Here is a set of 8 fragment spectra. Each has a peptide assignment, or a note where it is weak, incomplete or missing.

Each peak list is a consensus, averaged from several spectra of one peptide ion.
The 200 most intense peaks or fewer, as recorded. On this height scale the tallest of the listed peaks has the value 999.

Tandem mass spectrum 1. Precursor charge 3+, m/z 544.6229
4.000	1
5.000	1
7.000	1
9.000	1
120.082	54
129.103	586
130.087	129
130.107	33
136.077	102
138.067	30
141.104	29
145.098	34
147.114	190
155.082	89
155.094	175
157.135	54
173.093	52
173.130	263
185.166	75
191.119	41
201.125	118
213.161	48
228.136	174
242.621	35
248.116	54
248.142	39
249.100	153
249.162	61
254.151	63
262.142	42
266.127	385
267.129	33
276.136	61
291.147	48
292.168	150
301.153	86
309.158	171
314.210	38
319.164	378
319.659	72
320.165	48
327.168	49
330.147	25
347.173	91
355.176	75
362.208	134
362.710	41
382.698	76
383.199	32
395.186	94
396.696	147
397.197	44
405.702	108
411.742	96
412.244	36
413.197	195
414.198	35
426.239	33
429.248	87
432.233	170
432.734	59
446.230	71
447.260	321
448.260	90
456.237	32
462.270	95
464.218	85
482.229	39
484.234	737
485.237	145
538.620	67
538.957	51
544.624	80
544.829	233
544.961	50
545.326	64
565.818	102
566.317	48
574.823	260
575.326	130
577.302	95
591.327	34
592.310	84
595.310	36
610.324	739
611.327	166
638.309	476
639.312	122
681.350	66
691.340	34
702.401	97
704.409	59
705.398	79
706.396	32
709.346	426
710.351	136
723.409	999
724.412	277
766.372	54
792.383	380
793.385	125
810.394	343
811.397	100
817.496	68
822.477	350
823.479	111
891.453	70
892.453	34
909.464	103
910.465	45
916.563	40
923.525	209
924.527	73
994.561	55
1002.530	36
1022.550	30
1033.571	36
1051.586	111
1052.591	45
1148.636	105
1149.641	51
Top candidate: HQFAPGATVLYKGDK
How sure: firm
Labelled peaks: y1 +K = 147.114; y2 +D = 262.142; y3 +G = 319.164; y4 +K = 447.260; y5 +Y = 610.324; y6 +L = 723.409; y6^2+ = 362.208; y7 +V = 822.477; y7^2+ = 411.742; y8 +T = 923.525; y8^2+ = 462.270; y9 +A = 994.561; y10 +G = 1051.586; y11 +P = 1148.636; y11^2+ = 574.823; b2 +HQ = 266.127; b3 +F = 413.197; b4 +A = 484.234; b4^2+ = 242.621; b5^2+ +P = 291.147; b6 +G = 638.309; b6^2+ = 319.659; b7 +A = 709.346; b7^2+ = 355.176; b8 +T = 810.394; b8^2+ = 405.702; b9 +V = 909.464; b10 +L = 1022.550; y1-H2O = 129.103; y1-NH3 = 130.087; y3-H2O = 301.153; y4-H2O = 429.248; y5-H2O = 592.310; y6-H2O = 705.398; y10-H2O = 1033.571; y11-H2O^2+ = 565.818; b2-H2O = 248.116; b2-NH3 = 249.100; b3-H2O = 395.186; b7-H2O = 691.340; b8-H2O = 792.383; b8-H2O^2+ = 396.696; b9-H2O = 891.453; b9-H2O^2+ = 446.230; a4 = 456.237; a7 = 681.350; p-H2O^3+ = 538.620; p^3+ = 544.624; internal-AT-CO = 145.098; internal-PG = 155.082; internal-AT = 173.093; internal-TV-CO = 173.130; internal-VL-CO = 185.166; internal-TV = 201.125; internal-VL = 213.161; internal-QF-CO = 248.142; internal-QF = 276.136; internal-YK = 292.168; internal-TVL = 314.210; internal-PGAT = 327.168; internal-QFA = 347.173; internal-PGATV = 426.239; internal-YKGD = 464.218; immonium F = 120.082; immonium Y = 136.077; y1-H2O M+1 = 130.107; b2 M+1 = 267.129; b6^2+ M+1 = 320.165; y6^2+ M+1 = 362.710; b8-H2O^2+ M+1 = 397.197; y7^2+ M+1 = 412.244; b3 M+1 = 414.198; y4 M+1 = 448.260; b4 M+1 = 485.237; p-H2O^3+ M+1 = 538.957; p^3+ M+1 = 544.961; y11-H2O^2+ M+1 = 566.317; y11^2+ M+1 = 575.326; y5 M+1 = 611.327; b6 M+1 = 639.312; y6-H2O M+1 = 706.396; b7 M+1 = 710.351; y6 M+1 = 724.412; b8-H2O M+1 = 793.385; b8 M+1 = 811.397; y7 M+1 = 823.479; b9-H2O M+1 = 892.453; b9 M+1 = 910.465; y8 M+1 = 924.527; y10 M+1 = 1052.591; y11 M+1 = 1149.641

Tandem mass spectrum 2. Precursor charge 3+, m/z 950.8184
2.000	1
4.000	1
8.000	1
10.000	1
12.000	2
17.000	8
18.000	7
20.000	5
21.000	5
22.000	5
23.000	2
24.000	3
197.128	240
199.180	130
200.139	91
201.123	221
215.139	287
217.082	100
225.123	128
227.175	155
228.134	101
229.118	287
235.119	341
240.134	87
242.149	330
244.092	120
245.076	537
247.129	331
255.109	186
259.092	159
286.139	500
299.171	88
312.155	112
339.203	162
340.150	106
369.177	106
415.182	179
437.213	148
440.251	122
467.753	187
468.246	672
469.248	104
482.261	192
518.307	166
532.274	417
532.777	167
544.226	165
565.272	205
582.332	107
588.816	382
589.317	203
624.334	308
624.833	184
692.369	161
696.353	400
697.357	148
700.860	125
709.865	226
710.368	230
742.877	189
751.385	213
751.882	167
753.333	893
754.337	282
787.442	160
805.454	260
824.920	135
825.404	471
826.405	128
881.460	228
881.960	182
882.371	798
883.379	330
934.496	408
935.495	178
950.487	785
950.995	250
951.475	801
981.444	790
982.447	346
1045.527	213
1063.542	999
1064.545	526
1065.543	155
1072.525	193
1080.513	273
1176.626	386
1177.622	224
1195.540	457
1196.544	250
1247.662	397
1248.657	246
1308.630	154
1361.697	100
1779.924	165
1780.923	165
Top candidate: HPLAVSSLEELANGTFLPAIGEIDELD
How sure: good
Labelled peaks: y2 +LD = 247.129; b2 +HP = 235.119; b5 +LAV = 518.307; b7 +SS = 692.369; b8 +L = 805.454; b9 +E = 934.496; b9^2+ = 467.753; b10 +E = 1063.542; b10^2+ = 532.274; b11 +L = 1176.626; b11^2+ = 588.816; b12 +A = 1247.662; b12^2+ = 624.334; b13 +N = 1361.697; b14^2+ +G = 709.865; b17 +TFL = 1779.924; y2-H2O = 229.118; b8-H2O = 787.442; b10-H2O = 1045.527; b14-H2O^2+ = 700.860; b15-H2O^2+ = 751.385; b16-H2O^2+ = 824.920; b16-NH3^2+ = 825.404; b17-H2O^2+ = 881.460; internal-SL = 201.123; internal-DE-CO = 217.082; internal-AIG = 242.149; internal-DE = 245.076; internal-EE = 259.092; internal-LAN = 299.171; internal-PAIG = 339.203; internal-GEID = 415.182; internal-PAIGE = 468.246; internal-PAIGE M+1 = 469.248; b10^2+ M+1 = 532.777; b11^2+ M+1 = 589.317; b12^2+ M+1 = 624.833; b14^2+ M+1 = 710.368; b15-H2O^2+ M+1 = 751.882; b17-H2O^2+ M+1 = 881.960; b9 M+1 = 935.495; b10 M+1 = 1064.545; b10 M+2 = 1065.543; b11 M+1 = 1177.622; b12 M+1 = 1248.657; b17 M+1 = 1780.923

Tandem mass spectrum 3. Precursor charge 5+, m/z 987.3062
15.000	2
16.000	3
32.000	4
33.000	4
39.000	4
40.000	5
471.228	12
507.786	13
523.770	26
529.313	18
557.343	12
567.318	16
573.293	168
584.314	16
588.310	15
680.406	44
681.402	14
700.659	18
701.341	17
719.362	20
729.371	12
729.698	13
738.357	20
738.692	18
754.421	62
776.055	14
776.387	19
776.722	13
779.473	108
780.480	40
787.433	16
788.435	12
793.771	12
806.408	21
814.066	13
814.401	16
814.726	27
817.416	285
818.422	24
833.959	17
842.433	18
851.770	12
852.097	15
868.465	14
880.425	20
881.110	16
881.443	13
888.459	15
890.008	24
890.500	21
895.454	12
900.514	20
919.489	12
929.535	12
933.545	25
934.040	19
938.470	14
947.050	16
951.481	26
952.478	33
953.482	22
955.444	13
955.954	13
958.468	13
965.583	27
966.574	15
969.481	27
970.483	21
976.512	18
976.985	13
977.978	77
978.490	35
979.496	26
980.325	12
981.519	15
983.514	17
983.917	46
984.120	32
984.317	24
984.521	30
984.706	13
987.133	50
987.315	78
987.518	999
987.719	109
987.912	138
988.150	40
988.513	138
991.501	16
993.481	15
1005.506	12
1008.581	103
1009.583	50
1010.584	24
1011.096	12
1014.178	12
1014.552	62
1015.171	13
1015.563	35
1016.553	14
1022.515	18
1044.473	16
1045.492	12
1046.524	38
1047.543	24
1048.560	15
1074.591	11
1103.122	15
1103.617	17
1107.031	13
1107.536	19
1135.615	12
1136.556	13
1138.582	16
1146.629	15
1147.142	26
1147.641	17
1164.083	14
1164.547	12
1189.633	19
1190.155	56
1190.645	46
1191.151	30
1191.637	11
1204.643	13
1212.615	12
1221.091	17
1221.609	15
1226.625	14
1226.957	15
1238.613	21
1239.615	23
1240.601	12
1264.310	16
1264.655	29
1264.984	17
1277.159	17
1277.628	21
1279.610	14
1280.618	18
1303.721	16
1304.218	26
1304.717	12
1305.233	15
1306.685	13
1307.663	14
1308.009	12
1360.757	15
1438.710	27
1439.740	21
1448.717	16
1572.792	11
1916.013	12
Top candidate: GSQNRDEITKDGFQSN(deam)HAGGILGGISSGQQIIAHMALKPTSSITVPGR
How sure: tentative
Alternative assignments: GSQN(deam)RDEITKDGFQSNHAGGILGGISSGQQIIAHMALKPTSSITVPGR - speculative
Same sequence; the site is what is uncertain.
Labelled peaks (first sequence): y5 = 529.313; y10 = 1014.552; y10^2+ = 507.786; y17^2+ = 890.008; y20^2+ +QQI = 1074.591; y21^2+ +G = 1103.122; y22^2+ +S = 1146.629; y23^2+ +S = 1190.155; y23^3+ = 793.771; y26^2+ +GGI = 1303.721; b13 = 1448.717; b22^2+ = 1164.083; b24^2+ +GG = 1221.091; b25^2+ +I = 1277.628; b26^3+ +S = 881.110; b36^3+ = 1226.625; b37^3+ +L = 1264.310; p-NH3^5+ = 983.917; p^5+ = 987.315; b26^3+ M+1 = 881.443; y17^2+ M+1 = 890.500; p-NH3^5+ M+1 = 984.120; p-NH3^5+ M+2 = 984.317; p-NH3^5+ M+3 = 984.521; y10 M+1 = 1015.563; y10 M+2 = 1016.553; y21^2+ M+1 = 1103.617; y22^2+ M+1 = 1147.142; y22^2+ M+2 = 1147.641; y23^2+ M+1 = 1190.645; y23^2+ M+2 = 1191.151; y23^2+ M+3 = 1191.637; b24^2+ M+1 = 1221.609; b36^3+ M+1 = 1226.957; b37^3+ M+1 = 1264.655; b37^3+ M+2 = 1264.984; y26^2+ M+1 = 1304.218; y26^2+ M+2 = 1304.717; y26^2+ M+3 = 1305.233

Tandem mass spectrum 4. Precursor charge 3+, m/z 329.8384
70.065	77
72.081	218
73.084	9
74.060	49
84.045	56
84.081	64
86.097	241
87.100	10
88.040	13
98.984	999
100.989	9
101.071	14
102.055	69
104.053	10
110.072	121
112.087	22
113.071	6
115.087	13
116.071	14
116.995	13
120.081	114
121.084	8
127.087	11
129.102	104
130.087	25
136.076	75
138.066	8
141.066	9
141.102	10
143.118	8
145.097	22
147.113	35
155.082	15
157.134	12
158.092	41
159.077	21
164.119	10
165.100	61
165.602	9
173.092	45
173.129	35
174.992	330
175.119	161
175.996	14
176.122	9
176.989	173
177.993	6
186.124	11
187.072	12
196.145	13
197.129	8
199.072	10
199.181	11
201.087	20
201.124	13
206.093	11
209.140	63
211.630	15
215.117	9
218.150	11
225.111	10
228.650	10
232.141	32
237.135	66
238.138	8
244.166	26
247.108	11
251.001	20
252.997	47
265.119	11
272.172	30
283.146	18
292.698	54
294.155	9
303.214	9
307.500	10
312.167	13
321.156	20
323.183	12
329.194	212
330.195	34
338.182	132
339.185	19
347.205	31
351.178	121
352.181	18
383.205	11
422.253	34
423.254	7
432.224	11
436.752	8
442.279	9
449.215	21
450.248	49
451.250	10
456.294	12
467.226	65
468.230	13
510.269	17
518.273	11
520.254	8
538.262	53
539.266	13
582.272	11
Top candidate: HVGGVAEYR
How sure: firm
Labelled peaks: y1 +R = 175.119; y2 +Y = 338.182; y3 +E = 467.226; y4 +A = 538.262; b2 +HV = 237.135; b3 +G = 294.155; b4 +G = 351.178; b5 +V = 450.248; y1-NH3 = 158.092; y2-NH3 = 321.156; y3-H2O = 449.215; y3-H2O^2+ = 225.111; y4-H2O = 520.254; a2 = 209.140; a4 = 323.183; a5 = 422.253; immonium V = 72.081; immonium E-H2O = 84.045; immonium E = 102.055; immonium H = 110.072; immonium R-NH3 = 112.087; immonium Y = 136.076; immonium V M+1 = 73.084; y1 M+1 = 176.122; b2 M+1 = 238.138; y2 M+1 = 339.185; b4 M+1 = 352.181; a5 M+1 = 423.254; b5 M+1 = 451.250; y3 M+1 = 468.230; y4 M+1 = 539.266

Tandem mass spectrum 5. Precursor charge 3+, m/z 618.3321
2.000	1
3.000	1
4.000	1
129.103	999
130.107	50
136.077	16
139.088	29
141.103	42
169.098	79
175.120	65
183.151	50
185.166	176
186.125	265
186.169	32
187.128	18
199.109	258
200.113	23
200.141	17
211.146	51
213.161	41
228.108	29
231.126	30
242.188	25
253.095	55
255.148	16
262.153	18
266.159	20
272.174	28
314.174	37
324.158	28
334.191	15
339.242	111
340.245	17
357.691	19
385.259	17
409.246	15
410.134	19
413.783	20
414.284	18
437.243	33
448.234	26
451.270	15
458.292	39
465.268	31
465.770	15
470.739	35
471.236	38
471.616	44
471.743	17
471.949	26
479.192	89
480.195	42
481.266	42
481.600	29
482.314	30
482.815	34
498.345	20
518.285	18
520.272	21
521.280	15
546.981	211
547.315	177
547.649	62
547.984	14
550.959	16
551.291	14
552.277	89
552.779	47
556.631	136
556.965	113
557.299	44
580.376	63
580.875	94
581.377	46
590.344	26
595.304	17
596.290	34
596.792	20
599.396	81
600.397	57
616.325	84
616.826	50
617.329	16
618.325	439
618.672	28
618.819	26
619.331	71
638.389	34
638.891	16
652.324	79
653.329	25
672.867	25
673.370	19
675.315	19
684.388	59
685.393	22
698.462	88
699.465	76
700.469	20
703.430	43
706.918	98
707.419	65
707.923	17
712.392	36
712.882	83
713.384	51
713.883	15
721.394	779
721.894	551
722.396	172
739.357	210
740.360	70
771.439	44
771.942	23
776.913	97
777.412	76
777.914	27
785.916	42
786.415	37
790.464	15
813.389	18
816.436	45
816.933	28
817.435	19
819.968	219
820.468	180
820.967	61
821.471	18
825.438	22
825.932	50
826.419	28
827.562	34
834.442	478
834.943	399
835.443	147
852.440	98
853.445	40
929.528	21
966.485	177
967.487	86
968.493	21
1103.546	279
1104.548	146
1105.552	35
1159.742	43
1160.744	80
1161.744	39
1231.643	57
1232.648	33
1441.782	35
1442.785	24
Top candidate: GKPEPLKHNLSGFWSR
How sure: firm
Labelled peaks: y1 +R = 175.120; y2 +S = 262.153; y3 +W = 448.234; y4 +F = 595.304; y5 +G = 652.324; y6 +S = 739.357; y7 +L = 852.440; y8 +N = 966.485; y9 +H = 1103.546; y9^2+ = 552.277; y10 +K = 1231.643; y10^2+ = 616.325; y11^2+ +L = 672.867; y12 +P = 1441.782; y12^2+ = 721.394; y13^2+ +E = 785.916; y14^2+ +P = 834.442; y14^3+ = 556.631; b2 +GK = 186.125; y12-H2O^2+ = 712.392; y12-NH3^2+ = 712.882; y13-H2O^2+ = 776.913; y14-H2O^2+ = 825.438; y14-NH3^2+ = 825.932; b2-NH3 = 169.098; internal-PL-CO = 183.151; internal-PL = 211.146; internal-LK = 242.188; internal-KH = 266.159; internal-PEP = 324.158; internal-PLK = 339.242; internal-PEPL = 437.243; internal-PLKHN = 590.344; internal-PLKHNL = 703.430; b2 M+1 = 187.128; internal-PLK M+1 = 340.245; y9^2+ M+1 = 552.779; y14^3+ M+1 = 556.965; y14^3+ M+2 = 557.299; y10^2+ M+1 = 616.826; y10^2+ M+2 = 617.329; y5 M+1 = 653.329; y11^2+ M+1 = 673.370; y12-NH3^2+ M+1 = 713.384; y12-NH3^2+ M+2 = 713.883; y12^2+ M+1 = 721.894; y12^2+ M+2 = 722.396; y6 M+1 = 740.360; y13-H2O^2+ M+1 = 777.412; y13-H2O^2+ M+2 = 777.914; y13^2+ M+1 = 786.415; y14^2+ M+1 = 834.943; y14^2+ M+2 = 835.443; y7 M+1 = 853.445; y8 M+1 = 967.487; y8 M+2 = 968.493; y9 M+1 = 1104.548; y9 M+2 = 1105.552; y10 M+1 = 1232.648; y12 M+1 = 1442.785

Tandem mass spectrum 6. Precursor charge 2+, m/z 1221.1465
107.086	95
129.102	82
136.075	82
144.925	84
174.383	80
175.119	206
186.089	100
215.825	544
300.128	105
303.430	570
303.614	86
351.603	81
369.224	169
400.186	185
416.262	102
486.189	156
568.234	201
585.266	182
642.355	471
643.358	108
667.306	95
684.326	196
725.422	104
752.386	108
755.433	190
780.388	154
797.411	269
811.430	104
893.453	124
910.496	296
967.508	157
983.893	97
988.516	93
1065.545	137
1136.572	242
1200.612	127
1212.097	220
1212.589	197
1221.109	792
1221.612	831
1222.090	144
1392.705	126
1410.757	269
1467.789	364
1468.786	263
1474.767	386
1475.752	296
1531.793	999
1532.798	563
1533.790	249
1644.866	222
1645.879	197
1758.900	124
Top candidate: GQNADVVLLGPQIAYM(ox)LPEIQR
How sure: firm
Labelled peaks: y1 +R = 175.119; y3 +IQ = 416.262; y5 +PE = 642.355; y6 +L = 755.433; y8 +YM(ox) = 1065.545; y9 +A = 1136.572; y12 +PQI = 1474.767; y13 +G = 1531.793; y14 +L = 1644.866; b2 +GQ = 186.089; b3 +N = 300.128; b5 +AD = 486.189; b6 +V = 585.266; b7 +V = 684.326; b8 +L = 797.411; b9 +L = 910.496; b10 +G = 967.508; y12-CH4SO = 1410.757; y13-CH4SO = 1467.789; b6-NH3 = 568.234; b7-NH3 = 667.306; b8-NH3 = 780.388; b9-NH3 = 893.453; internal-NADV = 400.186; immonium Y = 136.075; y5 M+1 = 643.358; y13-CH4SO M+1 = 1468.786; y12 M+1 = 1475.752; y13 M+1 = 1532.798; y13 M+2 = 1533.790; y14 M+1 = 1645.879

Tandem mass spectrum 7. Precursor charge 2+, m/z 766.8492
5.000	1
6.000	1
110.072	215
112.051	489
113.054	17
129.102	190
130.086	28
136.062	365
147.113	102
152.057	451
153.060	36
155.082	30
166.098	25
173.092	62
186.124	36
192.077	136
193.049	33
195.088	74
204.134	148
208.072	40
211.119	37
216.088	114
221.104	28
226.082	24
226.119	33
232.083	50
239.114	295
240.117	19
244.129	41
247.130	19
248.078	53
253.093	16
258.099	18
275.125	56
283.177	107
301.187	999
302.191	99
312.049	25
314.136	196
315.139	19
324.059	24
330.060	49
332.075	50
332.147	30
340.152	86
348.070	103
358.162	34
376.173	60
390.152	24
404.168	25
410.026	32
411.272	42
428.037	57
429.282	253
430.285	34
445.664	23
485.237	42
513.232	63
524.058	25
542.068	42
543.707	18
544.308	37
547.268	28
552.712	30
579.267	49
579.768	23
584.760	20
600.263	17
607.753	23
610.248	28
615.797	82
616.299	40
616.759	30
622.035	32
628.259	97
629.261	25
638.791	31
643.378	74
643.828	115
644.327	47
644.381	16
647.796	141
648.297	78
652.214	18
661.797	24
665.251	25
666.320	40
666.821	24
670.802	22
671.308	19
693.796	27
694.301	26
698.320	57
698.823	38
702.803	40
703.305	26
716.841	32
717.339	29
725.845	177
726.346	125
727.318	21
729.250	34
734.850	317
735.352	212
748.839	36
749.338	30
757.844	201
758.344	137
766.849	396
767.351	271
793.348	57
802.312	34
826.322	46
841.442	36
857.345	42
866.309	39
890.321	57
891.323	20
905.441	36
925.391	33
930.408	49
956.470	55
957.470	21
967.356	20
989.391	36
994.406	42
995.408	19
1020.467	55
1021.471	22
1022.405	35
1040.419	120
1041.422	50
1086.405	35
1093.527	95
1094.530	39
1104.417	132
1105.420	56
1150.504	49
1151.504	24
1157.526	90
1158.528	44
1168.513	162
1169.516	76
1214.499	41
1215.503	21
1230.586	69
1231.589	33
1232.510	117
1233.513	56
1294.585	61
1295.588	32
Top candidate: HTHHDM(ox)DVDKPGK
How sure: firm
Labelled peaks: y1 +K = 147.113; y2 +G = 204.134; y3 +P = 301.187; y4 +K = 429.282; y5 +D = 544.308; y6 +V = 643.378; y8 +M(ox)D = 905.441; y9 +D = 1020.467; y10 +H = 1157.526; y10^2+ = 579.267; y11 +H = 1294.585; y11^2+ = 647.796; y12^2+ +T = 698.320; b2 +HT = 239.114; b3 +H = 376.173; b4 +H = 513.232; b5 +D = 628.259; b7 +M(ox)D = 890.321; b7^2+ = 445.664; b8 +V = 989.391; b9 +D = 1104.417; b9^2+ = 552.712; b10 +K = 1232.510; b10^2+ = 616.759; b12^2+ +PG = 693.796; y1-H2O = 129.102; y1-NH3 = 130.086; y2-H2O = 186.124; y3-H2O = 283.177; y4-H2O = 411.272; y8-CH4SO = 841.442; y9-CH4SO = 956.470; y10-CH4SO = 1093.527; y10-CH4SO^2+ = 547.268; y11-CH4SO = 1230.586; y11-CH4SO^2+ = 615.797; y11-H2O^2+ = 638.791; y12-CH4SO^2+ = 666.320; b2-H2O = 221.104; b3-H2O = 358.162; b5-H2O = 610.248; b7-CH4SO = 826.322; b8-CH4SO = 925.391; b9-CH4SO = 1040.419; b9-H2O = 1086.405; b9-H2O^2+ = 543.707; b10-CH4SO = 1168.513; b10-H2O = 1214.499; b10-H2O^2+ = 607.753; a2 = 211.119; a4 = 485.237; a5 = 600.263; p-CH4SO^2+ = 734.850; p-H2O^2+ = 757.844; p^2+ = 766.849; internal-PG = 155.082; internal-DK = 244.129; internal-HH-CO = 247.130; internal-HD = 253.093; internal-HH = 275.125; internal-HHD = 390.152; immonium H = 110.072; b2 M+1 = 240.117; y3 M+1 = 302.191; y4 M+1 = 430.285; y10^2+ M+1 = 579.768; y11-CH4SO^2+ M+1 = 616.299; b5 M+1 = 629.261; y6 M+1 = 644.381; y11^2+ M+1 = 648.297; y12-CH4SO^2+ M+1 = 666.821; b12^2+ M+1 = 694.301; y12^2+ M+1 = 698.823; p-CH4SO^2+ M+1 = 735.352; p-H2O^2+ M+1 = 758.344; p^2+ M+1 = 767.351; b7 M+1 = 891.323; y9-CH4SO M+1 = 957.470; y9 M+1 = 1021.471; b9-CH4SO M+1 = 1041.422; y10-CH4SO M+1 = 1094.530; b9 M+1 = 1105.420; y10 M+1 = 1158.528; b10-CH4SO M+1 = 1169.516; b10-H2O M+1 = 1215.503; y11-CH4SO M+1 = 1231.589; b10 M+1 = 1233.513; y11 M+1 = 1295.588

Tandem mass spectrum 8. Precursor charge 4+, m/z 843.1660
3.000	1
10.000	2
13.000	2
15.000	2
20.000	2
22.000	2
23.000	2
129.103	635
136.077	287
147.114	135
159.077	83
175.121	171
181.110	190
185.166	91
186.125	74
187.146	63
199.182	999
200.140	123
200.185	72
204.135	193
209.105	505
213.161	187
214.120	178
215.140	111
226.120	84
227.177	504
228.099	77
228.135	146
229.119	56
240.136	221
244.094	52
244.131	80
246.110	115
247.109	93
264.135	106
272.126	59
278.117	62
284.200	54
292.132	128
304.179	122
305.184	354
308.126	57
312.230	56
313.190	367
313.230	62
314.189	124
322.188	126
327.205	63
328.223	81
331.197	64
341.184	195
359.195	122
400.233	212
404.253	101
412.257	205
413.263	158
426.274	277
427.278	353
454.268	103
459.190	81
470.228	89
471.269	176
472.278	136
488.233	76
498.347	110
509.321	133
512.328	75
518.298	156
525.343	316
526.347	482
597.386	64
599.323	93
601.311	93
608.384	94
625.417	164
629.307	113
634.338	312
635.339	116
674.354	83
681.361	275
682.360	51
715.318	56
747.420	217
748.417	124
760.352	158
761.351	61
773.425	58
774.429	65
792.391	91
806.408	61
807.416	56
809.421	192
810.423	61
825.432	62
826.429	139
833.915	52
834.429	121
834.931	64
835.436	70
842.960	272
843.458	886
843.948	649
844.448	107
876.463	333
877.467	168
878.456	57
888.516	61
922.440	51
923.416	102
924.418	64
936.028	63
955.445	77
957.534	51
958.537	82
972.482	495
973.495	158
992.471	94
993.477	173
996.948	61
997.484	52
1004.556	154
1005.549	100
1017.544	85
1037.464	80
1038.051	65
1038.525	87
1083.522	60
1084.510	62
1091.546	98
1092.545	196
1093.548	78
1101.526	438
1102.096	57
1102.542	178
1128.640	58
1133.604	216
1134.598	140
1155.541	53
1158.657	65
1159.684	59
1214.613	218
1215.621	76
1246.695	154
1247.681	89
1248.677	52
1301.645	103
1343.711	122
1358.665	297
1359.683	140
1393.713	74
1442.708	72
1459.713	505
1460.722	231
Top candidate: HAISGYMYNEKGEN(deam)LSNTLIEKEIYAPAGR
How sure: tentative
Alternative assignments: HAISGYMYNEKGENLSN(deam)TLIEKEIYAPAGR - tentative; HAISGYMYN(deam)EKGENLSNTLIEKEIYAPAGR - speculative
Same sequence; the site is what is uncertain.
Labelled peaks (first sequence): y1 +R = 175.121; y4 +PAG = 400.233; y5 +A = 471.269; y6 +Y = 634.338; y7 +I = 747.420; y8 +E = 876.463; y9 +K = 1004.556; y10 +E = 1133.604; y11 +I = 1246.695; y19^2+ = 1038.525; b2 +HA = 209.105; b3 +I = 322.188; b6 +SGY = 629.307; b7 +M = 760.352; b8 +Y = 923.416; b9 +N = 1037.464; b17^2+ = 955.445; b3-H2O = 304.179; b18-H2O^2+ = 996.948; a2 = 181.110; a6 = 601.311; internal-PAG = 226.120; internal-APA = 240.136; internal-SGY = 308.126; internal-TLI = 328.223; immonium Y = 136.077; y6 M+1 = 635.339; y7 M+1 = 748.417; b7 M+1 = 761.351; y8 M+1 = 877.467; y8 M+2 = 878.456; b8 M+1 = 924.418; y9 M+1 = 1005.549; y10 M+1 = 1134.598; y11 M+1 = 1247.681; y11 M+2 = 1248.677

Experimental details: The sample was sourced from Escherichia coli. Peptides were fragmented with HCD.